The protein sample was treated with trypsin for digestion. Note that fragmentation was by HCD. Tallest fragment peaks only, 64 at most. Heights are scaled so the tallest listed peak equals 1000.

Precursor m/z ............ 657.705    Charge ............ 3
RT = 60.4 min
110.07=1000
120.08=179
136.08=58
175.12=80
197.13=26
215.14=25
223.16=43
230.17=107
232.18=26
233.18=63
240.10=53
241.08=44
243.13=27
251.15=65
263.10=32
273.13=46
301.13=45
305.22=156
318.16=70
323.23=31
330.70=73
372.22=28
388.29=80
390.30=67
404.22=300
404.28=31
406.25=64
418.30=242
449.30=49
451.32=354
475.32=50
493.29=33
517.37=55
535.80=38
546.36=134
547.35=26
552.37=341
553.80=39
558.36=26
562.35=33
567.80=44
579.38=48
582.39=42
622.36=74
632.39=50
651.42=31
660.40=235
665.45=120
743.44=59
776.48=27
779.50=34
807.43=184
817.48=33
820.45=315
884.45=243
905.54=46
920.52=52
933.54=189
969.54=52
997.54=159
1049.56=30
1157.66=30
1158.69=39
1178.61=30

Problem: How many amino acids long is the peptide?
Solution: Peptide length = 11 residues.

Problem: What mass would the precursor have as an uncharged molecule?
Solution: M = (m/z − 1.00728) × 3 = 1970.093 Da.

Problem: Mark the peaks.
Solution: y(1) +K[TMTpro] at 451.32 | y(2) +T at 552.37 | y(3) +L at 665.45 | b(1) +[TMTpro]-L at 418.30 | b(2) +Q at 546.36 | b(3) +N at 660.40 | b(4) +M[Oxidation] at 807.43 | b(5) +L at 920.52 | b(6) +E at 1049.56 | b(7) +E at 1178.61 | y(4)-NH3 at 776.48 | b(4)-CH4SO at 743.44 | a(1) at 390.30 | intact tag at 305.22

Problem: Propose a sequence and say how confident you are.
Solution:
1. [TMTpro]-LQNM[Oxidation]LEEQLTK[TMTpro], 0.99

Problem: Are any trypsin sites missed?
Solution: Missed sites: 0.

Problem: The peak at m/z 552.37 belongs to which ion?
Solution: m/z 552.37 represents y(2), namely the last 2 residues (TK), charge 1+.

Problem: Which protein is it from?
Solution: GRIP1-associated protein 1 (GRIPAP1, Q4V328), residues 795 to 805.